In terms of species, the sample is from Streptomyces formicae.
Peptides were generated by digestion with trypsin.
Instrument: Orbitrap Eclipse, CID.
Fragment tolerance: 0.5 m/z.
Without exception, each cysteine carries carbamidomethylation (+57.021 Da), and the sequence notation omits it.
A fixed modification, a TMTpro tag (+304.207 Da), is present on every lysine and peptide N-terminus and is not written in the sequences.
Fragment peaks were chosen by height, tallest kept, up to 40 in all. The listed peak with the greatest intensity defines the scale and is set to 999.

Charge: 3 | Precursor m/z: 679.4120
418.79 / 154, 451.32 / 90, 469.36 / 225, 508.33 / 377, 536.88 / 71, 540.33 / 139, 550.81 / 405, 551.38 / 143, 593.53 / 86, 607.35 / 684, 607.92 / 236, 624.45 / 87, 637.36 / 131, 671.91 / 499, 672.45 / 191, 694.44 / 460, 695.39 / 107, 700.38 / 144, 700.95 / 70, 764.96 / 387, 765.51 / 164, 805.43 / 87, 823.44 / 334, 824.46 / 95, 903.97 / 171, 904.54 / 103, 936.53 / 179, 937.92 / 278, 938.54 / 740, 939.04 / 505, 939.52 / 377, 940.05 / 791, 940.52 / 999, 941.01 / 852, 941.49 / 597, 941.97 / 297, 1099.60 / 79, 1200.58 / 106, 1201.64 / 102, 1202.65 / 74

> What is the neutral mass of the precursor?
Multiplying (m/z − 1.00728) by 3 gives a neutral mass of 2035.214 Da.

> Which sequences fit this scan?
KVTYIEGEGK
Conf.: 99%

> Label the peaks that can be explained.
y1 451.32, y2 508.33, y3 637.36, y4 694.44, y5 823.44, y6 936.53, y7 1099.60, y8 1200.58, b2^2 418.79, b5^2 607.35, b6^2 671.91, b7^2 700.38, b8^2 764.96, y5-18 805.43, y4 isotope 695.39, y5 isotope 824.46

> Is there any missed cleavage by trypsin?
Missed after K1; count 1.

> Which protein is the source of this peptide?
Dihydrolipoyl dehydrogenase (KY5_2165, A0A291Q6R6), residues 110 to 119.